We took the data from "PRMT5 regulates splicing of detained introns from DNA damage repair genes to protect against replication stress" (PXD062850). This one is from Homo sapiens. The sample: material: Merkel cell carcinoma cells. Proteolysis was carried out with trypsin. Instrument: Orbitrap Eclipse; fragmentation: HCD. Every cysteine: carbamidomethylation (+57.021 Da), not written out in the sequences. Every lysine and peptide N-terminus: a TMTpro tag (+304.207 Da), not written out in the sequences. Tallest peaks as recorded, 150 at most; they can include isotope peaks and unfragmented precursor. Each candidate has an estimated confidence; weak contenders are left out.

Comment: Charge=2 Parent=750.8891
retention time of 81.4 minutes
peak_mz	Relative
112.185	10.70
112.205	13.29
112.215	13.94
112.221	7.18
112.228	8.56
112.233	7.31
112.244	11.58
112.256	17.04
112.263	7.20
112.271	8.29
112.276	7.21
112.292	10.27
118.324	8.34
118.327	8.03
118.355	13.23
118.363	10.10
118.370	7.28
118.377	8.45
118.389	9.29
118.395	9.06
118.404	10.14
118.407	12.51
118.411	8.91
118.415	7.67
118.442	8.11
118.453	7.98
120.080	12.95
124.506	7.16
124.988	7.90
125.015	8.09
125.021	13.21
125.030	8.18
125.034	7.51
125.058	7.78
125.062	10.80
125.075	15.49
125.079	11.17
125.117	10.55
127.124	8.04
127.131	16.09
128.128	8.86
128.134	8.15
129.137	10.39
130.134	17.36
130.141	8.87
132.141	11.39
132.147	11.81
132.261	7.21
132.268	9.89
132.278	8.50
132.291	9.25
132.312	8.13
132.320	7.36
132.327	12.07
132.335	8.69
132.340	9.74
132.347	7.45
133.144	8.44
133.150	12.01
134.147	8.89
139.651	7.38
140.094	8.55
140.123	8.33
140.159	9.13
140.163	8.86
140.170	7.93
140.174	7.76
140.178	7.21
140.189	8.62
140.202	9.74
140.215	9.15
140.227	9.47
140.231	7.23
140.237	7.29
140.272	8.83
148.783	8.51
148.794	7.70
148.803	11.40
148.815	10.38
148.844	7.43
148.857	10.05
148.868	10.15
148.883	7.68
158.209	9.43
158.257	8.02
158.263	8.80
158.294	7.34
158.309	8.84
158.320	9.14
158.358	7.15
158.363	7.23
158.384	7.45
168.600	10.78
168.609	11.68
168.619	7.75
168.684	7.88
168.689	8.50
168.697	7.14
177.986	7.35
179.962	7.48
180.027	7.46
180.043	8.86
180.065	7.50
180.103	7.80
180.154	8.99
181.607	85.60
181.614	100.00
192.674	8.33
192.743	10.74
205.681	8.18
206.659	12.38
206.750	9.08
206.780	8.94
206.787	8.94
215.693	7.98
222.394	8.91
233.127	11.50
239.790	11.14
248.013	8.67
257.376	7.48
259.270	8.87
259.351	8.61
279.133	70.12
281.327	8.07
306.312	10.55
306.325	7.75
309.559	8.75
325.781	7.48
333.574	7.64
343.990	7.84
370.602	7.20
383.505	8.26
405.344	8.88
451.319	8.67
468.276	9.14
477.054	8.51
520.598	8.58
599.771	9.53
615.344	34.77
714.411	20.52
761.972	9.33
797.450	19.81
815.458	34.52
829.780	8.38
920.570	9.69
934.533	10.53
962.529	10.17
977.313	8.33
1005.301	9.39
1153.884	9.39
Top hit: YFVTFPYPY (99%)
PTMs: only the fixed ones | Calculated mass: 1499.7661 Da | Matched intensity: 21% | Backbone bonds with an ion: 6 of 8 | Protein match: Leucine--tRNA ligase, cytoplasmic (LARS1, Q9P2J5) | Protein positions: 46-54 | Precursor neutral mass: 1499.764 Da
Explained peaks:
m/z 279.133: y2
m/z 615.344: b2
m/z 815.458: b4
m/z 714.411: b3
m/z 797.450: b4-H2O
m/z 130.134: reporter
m/z 127.131: reporter
m/z 120.080: imm. F
m/z 133.150: reporter
m/z 132.147: reporter
m/z 132.141: reporter
m/z 934.533: a5
m/z 129.137: reporter
m/z 962.529: b5
m/z 468.276: b1
m/z 134.147: reporter
m/z 130.141: reporter
m/z 128.128: reporter
m/z 133.144: reporter
m/z 128.134: reporter
m/z 127.124: reporter